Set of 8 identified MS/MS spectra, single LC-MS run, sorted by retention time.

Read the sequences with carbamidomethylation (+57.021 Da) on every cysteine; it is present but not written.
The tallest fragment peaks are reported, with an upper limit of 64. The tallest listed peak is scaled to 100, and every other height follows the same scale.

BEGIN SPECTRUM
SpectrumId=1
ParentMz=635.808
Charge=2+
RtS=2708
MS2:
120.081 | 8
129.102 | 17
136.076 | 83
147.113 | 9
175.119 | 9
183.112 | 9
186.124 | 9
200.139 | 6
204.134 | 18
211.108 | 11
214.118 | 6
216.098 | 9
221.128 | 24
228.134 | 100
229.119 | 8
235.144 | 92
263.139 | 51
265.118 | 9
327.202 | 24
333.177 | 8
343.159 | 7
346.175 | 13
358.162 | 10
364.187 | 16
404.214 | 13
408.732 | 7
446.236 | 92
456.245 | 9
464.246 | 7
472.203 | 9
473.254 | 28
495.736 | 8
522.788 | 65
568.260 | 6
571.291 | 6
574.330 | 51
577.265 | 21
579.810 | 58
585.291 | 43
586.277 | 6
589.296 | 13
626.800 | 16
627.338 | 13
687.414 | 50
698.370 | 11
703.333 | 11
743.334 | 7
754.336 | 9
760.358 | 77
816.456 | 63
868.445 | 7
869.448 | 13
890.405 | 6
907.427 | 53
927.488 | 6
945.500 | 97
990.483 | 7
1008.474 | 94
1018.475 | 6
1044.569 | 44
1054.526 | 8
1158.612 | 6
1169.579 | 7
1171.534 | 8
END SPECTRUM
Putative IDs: {"VYTFGNGQAEGK": 0.99}
Explained peaks: 1008.474 y10, 235.144 a2, 136.076 immonium Y, 760.358 y8, 907.427 y9, 263.139 b2, 577.265 y11-H2O++, 204.134 y2, 129.102 y1-H2O, 626.800 precursor-H2O++, 364.187 b3, 346.175 b3-H2O, 589.296 y6, 404.214 y4, 703.333 y7, 186.124 y2-H2O, 147.113 y1, 333.177 y3, 120.081 immonium F, 495.736 y10-H2O++, 1171.534 y11, 743.334 y8-NH3, 890.405 y9-NH3, 586.277 y11++
Another precursor seems to contribute: LNVEEIKPSSR (2+), giving 175.119 y1, 228.134 b2, 327.202 b3, 446.236 y4, 456.245 b4, 574.330 y5, 585.291 b5, 687.414 y6, 698.370 b6, 816.456 y7, 945.500 y8, 1044.569 y9, 1158.612 y10

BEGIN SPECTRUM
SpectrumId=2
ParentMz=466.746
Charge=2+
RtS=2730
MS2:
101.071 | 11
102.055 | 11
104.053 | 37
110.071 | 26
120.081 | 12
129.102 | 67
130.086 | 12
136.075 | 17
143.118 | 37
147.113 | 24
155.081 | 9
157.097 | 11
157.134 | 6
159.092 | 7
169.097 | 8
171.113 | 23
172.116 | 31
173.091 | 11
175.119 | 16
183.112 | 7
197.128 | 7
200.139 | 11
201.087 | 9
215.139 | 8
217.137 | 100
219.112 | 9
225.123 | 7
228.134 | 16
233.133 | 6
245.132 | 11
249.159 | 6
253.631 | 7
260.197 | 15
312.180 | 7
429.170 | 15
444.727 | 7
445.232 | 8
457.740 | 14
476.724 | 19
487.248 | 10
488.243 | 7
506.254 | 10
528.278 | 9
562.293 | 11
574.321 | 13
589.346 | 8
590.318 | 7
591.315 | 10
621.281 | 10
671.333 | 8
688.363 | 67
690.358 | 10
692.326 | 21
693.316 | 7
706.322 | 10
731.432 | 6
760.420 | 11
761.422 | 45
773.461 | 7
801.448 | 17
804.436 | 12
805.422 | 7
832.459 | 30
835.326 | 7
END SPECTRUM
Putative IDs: {"MINAQDIK": 0.99}
Explained peaks: 217.137 a2, 688.363 y6, 129.102 y1-H2O, 104.053 immonium M, 147.113 y1, 801.448 y7, 260.197 y2, 429.170 internal-NAQD, 457.740 precursor-H2O++, 574.321 y5, 130.086 y1-NH3, 245.132 b2, 101.071 immonium Q, 671.333 y6-NH3

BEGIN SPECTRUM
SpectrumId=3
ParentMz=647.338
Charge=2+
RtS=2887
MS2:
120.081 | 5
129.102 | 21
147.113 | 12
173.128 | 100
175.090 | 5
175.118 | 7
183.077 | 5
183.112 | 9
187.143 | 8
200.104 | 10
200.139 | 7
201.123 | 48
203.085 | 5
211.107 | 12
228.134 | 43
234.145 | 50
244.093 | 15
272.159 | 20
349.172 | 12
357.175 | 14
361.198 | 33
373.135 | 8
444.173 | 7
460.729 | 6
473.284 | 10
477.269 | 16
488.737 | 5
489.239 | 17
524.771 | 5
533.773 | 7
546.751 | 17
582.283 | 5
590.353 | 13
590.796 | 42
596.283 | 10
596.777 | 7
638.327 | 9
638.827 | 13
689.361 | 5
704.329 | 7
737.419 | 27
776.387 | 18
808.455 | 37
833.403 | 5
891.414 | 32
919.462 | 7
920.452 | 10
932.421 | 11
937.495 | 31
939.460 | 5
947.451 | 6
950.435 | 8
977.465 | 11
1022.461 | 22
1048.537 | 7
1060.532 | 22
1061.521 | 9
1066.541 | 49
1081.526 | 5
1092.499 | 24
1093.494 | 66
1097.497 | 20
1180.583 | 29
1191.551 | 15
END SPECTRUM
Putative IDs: {"INEEAFLKDSK": 0.99}
Explained peaks: 234.145 y2, 1066.541 y9, 228.134 b2, 590.796 y10++, 808.455 y7, 937.495 y8, 1180.583 y10, 737.419 y6, 1060.532 b9, 129.102 y1-H2O, 477.269 y4, 244.093 internal-NE, 357.175 b3, 590.353 y5, 638.827 precursor-NH3++, 349.172 y3, 147.113 y1, 211.107 b2-NH3, 638.327 precursor-H2O++, 373.135 internal-NEE, 1048.537 y9-H2O, 533.773 y9++, 200.139 a2, 444.173 internal-NEEA, 704.329 b6, 582.283 y10-NH3++, 120.081 immonium F, 524.771 y9-H2O++

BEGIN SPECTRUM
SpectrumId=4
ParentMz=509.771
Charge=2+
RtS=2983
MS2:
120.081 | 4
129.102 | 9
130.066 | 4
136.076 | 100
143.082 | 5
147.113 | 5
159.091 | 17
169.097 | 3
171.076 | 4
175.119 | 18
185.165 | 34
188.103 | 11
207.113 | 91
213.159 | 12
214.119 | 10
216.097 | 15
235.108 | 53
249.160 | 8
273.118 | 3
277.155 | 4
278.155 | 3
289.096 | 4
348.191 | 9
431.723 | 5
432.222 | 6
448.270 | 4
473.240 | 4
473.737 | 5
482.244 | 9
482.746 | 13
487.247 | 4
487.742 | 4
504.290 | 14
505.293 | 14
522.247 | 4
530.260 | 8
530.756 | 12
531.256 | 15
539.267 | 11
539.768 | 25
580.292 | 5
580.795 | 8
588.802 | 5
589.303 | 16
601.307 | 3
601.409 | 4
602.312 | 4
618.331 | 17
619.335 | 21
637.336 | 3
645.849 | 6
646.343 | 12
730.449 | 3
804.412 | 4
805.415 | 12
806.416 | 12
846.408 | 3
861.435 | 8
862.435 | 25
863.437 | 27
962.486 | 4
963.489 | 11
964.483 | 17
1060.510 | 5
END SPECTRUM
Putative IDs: {"CGAEVIITR": 0.90}
Explained peaks: 175.119 y1, 601.409 y5, 289.096 b3, 730.449 y6
Another precursor seems to contribute: AYLVNTGWNGSGKR (3+), giving 235.108 b2, 348.191 b3, 504.290 y5, 618.331 y6, 804.412 y7, 861.435 y8, 962.486 y9

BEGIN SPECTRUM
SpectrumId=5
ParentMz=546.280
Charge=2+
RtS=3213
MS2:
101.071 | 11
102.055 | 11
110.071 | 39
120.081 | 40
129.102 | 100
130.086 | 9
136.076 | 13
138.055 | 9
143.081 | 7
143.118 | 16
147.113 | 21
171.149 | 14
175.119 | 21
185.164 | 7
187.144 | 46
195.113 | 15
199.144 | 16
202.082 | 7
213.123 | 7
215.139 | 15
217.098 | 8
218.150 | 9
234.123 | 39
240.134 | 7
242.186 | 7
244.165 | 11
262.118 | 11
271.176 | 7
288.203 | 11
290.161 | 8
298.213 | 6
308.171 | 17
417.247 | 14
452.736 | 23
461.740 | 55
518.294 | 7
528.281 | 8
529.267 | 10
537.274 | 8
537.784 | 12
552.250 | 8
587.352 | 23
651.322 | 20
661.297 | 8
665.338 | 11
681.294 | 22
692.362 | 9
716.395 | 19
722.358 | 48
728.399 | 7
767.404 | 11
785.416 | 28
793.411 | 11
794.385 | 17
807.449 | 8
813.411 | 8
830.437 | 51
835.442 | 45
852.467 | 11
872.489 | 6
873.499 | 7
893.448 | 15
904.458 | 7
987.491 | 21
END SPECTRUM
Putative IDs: {"NFNEGIIER": 0.98}
Explained peaks: 830.437 y7, 120.081 immonium F, 234.123 a2, 587.352 y5, 175.119 y1, 716.395 y6, 417.247 y3, 102.055 immonium E, 262.118 b2, 813.411 y7-NH3, 537.274 precursor-H2O++

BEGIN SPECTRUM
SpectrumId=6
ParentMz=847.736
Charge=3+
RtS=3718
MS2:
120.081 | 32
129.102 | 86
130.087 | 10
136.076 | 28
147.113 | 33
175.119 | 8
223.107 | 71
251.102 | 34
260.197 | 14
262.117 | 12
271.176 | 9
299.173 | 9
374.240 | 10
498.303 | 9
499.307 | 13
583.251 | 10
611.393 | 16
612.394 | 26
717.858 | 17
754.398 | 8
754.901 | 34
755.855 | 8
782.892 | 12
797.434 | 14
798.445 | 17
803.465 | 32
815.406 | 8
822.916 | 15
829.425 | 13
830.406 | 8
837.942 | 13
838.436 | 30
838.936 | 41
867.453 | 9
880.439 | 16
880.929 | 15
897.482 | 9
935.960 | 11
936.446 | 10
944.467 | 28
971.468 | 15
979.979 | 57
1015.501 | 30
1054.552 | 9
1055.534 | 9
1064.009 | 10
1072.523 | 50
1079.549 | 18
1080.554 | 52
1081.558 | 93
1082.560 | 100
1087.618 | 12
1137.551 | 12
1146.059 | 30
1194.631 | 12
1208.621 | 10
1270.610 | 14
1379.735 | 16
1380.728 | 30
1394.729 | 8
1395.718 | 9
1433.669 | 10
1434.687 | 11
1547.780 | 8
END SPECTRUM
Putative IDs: {"SYFNAAQDGRDNDGNITQTVAGVK": 0.90}
Explained peaks: 129.102 y1-H2O, 223.107 a2, 979.979 y19++, 1072.523 y21++, 251.102 b2, 147.113 y1, 120.081 immonium F, 803.465 y8, 1146.059 y22++, 1015.501 y20++, 944.467 y18++, 136.076 immonium Y, 880.439 y17++, 971.468 y19-NH3++, 822.916 y16++, 1087.618 y11, 1137.551 y22-NH3++, 935.960 y18-NH3++, 374.240 y4, 130.087 y1-NH3, 1064.009 y21-NH3++, 583.251 b5

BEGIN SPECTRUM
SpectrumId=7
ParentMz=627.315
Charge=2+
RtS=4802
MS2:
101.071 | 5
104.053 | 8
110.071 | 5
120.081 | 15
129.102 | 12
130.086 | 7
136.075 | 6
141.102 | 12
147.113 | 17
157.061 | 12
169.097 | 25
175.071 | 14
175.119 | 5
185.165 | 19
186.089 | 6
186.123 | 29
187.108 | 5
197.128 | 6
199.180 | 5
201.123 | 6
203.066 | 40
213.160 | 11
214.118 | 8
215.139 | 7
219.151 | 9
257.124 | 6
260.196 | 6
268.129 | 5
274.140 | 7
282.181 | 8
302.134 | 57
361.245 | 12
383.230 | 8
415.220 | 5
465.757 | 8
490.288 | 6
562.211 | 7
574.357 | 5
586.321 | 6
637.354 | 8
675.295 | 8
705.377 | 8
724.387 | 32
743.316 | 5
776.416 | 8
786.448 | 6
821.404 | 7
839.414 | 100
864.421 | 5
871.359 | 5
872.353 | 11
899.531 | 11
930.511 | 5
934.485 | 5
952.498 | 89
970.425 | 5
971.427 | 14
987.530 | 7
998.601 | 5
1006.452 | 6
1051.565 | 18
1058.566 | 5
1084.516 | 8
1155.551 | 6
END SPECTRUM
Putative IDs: {"SDVLDSFETIK": 0.99}
Explained peaks: 839.414 y7, 952.498 y8, 302.134 b3, 203.066 b2, 724.387 y6, 185.165 internal-VL-CO, 1051.565 y9, 147.113 y1, 120.081 immonium F, 175.071 a2, 129.102 y1-H2O, 361.245 y3, 213.160 internal-VL, 637.354 y5, 274.140 a3, 215.139 internal-TI, 130.086 y1-NH3, 821.404 y7-H2O, 490.288 y4, 260.196 y2, 197.128 internal-TI-H2O, 934.485 y8-H2O, 415.220 b4

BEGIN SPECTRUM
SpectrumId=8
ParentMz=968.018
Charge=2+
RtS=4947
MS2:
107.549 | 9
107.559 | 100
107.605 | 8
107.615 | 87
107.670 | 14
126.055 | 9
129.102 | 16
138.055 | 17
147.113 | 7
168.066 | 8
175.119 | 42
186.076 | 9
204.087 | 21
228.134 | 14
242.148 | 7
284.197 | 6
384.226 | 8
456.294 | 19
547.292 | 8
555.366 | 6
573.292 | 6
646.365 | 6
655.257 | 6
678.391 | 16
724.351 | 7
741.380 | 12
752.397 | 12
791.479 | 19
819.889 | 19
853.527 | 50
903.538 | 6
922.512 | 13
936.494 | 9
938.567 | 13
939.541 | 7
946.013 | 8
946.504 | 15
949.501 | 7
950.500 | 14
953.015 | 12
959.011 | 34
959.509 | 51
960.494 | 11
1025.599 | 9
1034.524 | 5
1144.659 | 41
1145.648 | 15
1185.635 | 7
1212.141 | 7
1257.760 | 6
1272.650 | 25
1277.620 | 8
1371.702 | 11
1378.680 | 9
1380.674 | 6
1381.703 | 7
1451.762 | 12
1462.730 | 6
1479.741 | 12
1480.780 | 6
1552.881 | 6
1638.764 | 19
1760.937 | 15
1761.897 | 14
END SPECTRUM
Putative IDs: {"VGLNYVSCSPFRVPIAR": 0.90}
Explained peaks: 959.509 precursor-NH3++, 175.119 y1, 959.011 precursor-H2O++, 1272.650 y11-NH3, 456.294 y4, 129.102 a2, 1760.937 b16, 1761.897 y15-NH3, 938.567 y8-NH3, 1451.762 a13, 1479.741 b13, 1371.702 y12-NH3, 1025.599 y9-NH3, 384.226 b4, 547.292 b5, 1185.635 y10-NH3, 646.365 b6, 1462.730 b13-NH3, 1380.674 b12, 555.366 y5

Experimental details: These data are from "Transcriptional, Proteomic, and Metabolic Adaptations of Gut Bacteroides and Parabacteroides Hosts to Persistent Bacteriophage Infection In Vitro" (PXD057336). Proteolysis was carried out with trypsin. Instrument = Orbitrap Exploris 480; fragmentation = HCD.